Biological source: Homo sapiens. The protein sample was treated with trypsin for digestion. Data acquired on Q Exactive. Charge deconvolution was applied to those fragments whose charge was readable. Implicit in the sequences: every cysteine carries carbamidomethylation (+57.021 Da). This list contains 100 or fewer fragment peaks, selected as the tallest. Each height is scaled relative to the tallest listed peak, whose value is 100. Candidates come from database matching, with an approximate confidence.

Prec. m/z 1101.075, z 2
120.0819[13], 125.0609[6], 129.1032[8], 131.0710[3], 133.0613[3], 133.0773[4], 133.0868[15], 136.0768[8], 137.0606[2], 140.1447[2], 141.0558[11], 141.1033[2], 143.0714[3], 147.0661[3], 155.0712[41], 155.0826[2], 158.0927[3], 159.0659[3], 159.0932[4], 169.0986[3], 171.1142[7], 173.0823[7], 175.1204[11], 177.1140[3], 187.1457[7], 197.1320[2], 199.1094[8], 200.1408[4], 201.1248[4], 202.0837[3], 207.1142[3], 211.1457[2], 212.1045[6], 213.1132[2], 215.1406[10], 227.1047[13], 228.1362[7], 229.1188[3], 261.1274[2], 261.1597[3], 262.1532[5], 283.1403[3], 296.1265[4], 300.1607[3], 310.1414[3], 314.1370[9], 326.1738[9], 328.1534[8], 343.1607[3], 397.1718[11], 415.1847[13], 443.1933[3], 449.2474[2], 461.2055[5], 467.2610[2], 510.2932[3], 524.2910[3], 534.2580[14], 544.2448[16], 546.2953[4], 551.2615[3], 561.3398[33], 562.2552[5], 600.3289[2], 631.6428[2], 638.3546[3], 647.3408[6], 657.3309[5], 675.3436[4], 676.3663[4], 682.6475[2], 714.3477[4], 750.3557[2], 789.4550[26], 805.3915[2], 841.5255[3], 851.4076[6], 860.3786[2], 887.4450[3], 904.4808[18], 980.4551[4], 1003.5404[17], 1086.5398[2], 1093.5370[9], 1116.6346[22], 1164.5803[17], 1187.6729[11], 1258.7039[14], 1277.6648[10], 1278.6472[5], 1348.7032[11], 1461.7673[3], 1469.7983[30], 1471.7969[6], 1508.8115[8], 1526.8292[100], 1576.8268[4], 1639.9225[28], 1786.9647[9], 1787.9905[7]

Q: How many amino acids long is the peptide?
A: Residue count: 21.

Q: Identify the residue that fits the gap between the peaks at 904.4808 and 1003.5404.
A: Between the peaks lies a gap of 99.0596, matching valine (V), for which the residue mass is 99.0684.

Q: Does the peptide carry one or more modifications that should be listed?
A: No, none.

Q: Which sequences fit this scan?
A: TPESFLGPNAALVDLDSLVSR (confident)

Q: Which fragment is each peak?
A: 175.1204 = y1 | 262.1532 = y2 | 561.3398 = y5 | 676.3663 = y6 | 789.4550 = y7 | 904.4808 = y8 | 1003.5404 = y9 | 1116.6346 = y10 | 1187.6729 = y11 | 1258.7039 = y12 | 1469.7983 = y14 | 1526.8292 = y15 | 1639.9225 = y16 | 199.1094 = b2 | 328.1534 = b3 | 415.1847 = b4 | 562.2552 = b5 | 675.3436 = b6 | 158.0927 = y1-NH3 | 1508.8115 = y15-H2O | 310.1414 = b3-H2O | 397.1718 = b4-H2O | 544.2448 = b5-H2O | 657.3309 = b6-H2O | 714.3477 = b7-H2O | 171.1142 = a2 | 300.1607 = a3 | 534.2580 = a5 | 647.3408 = a6 | 155.0826 = int GP | 201.1248 = int SL | 212.1045 = int PN | 227.1047 = int PE | 229.1188 = int DL | 261.1597 = int FL | 283.1403 = int PNA | 296.1265 = int PES-H2O | 314.1370 = int PES | 461.2055 = int PESF | 120.0819 = immonium F